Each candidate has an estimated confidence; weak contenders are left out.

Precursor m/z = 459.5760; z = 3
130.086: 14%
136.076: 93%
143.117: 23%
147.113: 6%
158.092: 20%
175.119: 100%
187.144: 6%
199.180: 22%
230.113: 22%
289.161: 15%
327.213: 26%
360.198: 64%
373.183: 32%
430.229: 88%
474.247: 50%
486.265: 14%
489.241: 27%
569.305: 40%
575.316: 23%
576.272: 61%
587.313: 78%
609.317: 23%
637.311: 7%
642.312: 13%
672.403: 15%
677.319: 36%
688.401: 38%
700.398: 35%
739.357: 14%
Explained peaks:
175.12	y1
489.24	y5
576.27	y6
677.32	y7
486.27	b4
587.31	b5
700.40	b6
158.09	y1-NH3
569.31	b5-H2O
672.40	a6
Best candidate: RTEVTLTSADGAR
Confidence in the match: secure, 99%
Modified residues: none
Calculated monoisotopic mass: 1375.7056 Da
Precursor mass error: +0.4 ppm
Bonds covered: 6 of 12
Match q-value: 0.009
Stretches of unproven order: R1-V4, A9-A12

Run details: Proteolysis was carried out with trypsin. The measurements were made on Q Exactive.